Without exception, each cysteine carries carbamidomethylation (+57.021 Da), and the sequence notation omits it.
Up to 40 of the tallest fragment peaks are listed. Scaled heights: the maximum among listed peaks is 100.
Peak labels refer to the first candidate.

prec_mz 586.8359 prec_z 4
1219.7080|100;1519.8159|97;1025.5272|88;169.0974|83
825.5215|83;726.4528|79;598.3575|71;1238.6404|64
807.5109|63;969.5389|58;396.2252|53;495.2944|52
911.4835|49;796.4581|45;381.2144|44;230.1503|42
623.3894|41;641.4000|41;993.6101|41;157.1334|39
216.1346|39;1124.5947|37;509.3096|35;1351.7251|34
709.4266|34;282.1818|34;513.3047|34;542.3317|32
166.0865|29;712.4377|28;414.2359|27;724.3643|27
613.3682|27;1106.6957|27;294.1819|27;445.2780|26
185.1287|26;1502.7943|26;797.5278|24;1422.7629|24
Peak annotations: 166.09 (y1 +F); 294.18 (y2 +K); 381.21 (y3 +S); 509.31 (y4 +K); 709.43 (y6 +VT); 796.46 (y7 +S); 911.48 (y8 +D); 1025.53 (y9 +N); 1124.59 (y10 +V); 1238.64 (y11 +N); 1351.73 (y12 +I); 1422.76 (y13 +A); 1519.82 (y14 +P); 185.13 (b2 +LA); 598.36 (b6); 726.45 (b7 +K); 825.52 (b8 +V); 993.61 (b10 +PA); 1106.70 (b11 +I); 1502.79 (y14-NH3); 807.51 (b8-H2O); 157.13 (a2); 797.53 (a8); 169.10 (PA internal); 216.13 (KS internal); 230.15 (TK internal); 282.18 (PAI internal); 396.23 (PAIN internal); 414.24 (KGDL internal); 445.28 (TKSK internal); 495.29 (PAINV internal)
Candidate peptides:
  LAKGDLKVPAINVNDSVTKSKF (0.99)
Molecular formula: C105H178N28O32
Precursor mass error: -0.7 ppm
Explained intensity: 79%
Bond coverage: 16 of 21
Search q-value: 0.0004
Source protein: Adenosylhomocysteinase (ahcy-1, P27604)
Residues: 170-191
Protein's organism: Caenorhabditis elegans
Precursor neutral mass: 2343.314 Da
Peptide ends: one end was not made by the enzyme
Order not fixed by the main ion series: L1-A2, K3-L6, V17-T18

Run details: The sample derives from Caenorhabditis elegans. Sample details: strain: syp-4::ha(ie29); gfp::cosa-1(meIs8); genotype: HA-tagged SYP-4, GFP-tagged COSA-1; material: meiotic nuclei from germline; time: young adult (48 hours after L1); medium: peptone-enriched nematode growth medium with E. coli OP50; treatment: bait: anti-HA antibody (SYP-4::HA); extract: anti-HA immunoprecipitation, in-gel digestion. The protease used was chymotrypsin.